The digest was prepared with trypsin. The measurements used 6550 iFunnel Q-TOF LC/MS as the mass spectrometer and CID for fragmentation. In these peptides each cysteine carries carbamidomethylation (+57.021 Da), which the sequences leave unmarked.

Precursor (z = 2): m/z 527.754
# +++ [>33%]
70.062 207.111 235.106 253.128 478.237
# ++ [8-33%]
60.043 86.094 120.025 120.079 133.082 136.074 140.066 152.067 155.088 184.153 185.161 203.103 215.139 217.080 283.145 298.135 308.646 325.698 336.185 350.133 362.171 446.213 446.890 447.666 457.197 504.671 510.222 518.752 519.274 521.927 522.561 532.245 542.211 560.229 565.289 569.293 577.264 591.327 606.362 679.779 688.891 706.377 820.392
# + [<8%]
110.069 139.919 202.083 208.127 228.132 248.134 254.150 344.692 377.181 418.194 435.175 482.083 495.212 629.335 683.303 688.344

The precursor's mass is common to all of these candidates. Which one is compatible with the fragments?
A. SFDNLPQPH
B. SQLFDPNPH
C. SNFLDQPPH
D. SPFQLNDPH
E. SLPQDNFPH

Chosen: A (SFDNLPQPH).

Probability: 95%
Fragment assignments:
a1: 60.043
immonium P: 70.062
immonium L/I: 86.094
immonium H: 110.069
immonium F: 120.079
a2: 207.111
internal-NL: 228.132
b2: 235.106
y2: 253.128
b3: 350.133
y4: 478.237
p-H2O²⁺: 518.752
b5-NH3: 560.229
b5: 577.264
y5: 591.327
y6-NH3: 688.344
y7: 820.392